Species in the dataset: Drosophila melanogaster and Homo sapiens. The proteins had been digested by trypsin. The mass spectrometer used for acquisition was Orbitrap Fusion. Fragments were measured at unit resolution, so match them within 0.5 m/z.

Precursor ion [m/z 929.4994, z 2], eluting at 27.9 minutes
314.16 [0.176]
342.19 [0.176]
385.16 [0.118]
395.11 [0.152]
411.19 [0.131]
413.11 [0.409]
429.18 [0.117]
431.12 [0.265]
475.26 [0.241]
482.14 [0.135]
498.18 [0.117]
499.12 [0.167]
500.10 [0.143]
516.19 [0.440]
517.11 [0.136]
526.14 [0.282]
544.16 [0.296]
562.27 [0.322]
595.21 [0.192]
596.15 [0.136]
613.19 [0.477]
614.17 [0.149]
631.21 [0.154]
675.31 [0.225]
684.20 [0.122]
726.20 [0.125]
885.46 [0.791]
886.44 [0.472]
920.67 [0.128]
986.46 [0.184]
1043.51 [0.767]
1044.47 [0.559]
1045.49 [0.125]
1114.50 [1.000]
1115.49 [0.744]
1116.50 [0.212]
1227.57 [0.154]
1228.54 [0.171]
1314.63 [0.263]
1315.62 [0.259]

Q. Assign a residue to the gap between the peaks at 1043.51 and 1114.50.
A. The residue matching the gap of 70.99 is alanine (A), residue mass 71.04.

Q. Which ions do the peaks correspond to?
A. 413.11: b6-H2O, 431.12: b6, 475.26: y5, 516.19: a7, 526.14: b7-H2O, 544.16: b7, 562.27: y6, 613.19: b8-H2O, 614.17: b8-H2O 13C, 631.21: b8, 675.31: y7, 726.20: b9-H2O, 885.46: y9, 886.44: y9 13C, 920.67: prec-H2O 2+, 986.46: y10, 1043.51: y11, 1044.47: y11 13C, 1114.50: y12, 1115.49: y12 13C, 1227.57: y13, 1314.63: y14, 1315.62: y14 13C

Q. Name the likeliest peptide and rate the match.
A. {"SDGGGGISIAGTPILSGGTIK": "99%"}

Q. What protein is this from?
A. Sin3A-associated protein 130, isoform C (Sap130, Q8IQI0, Drosophila melanogaster), residues 113 to 133 (other genes whose proteins hold it: 1).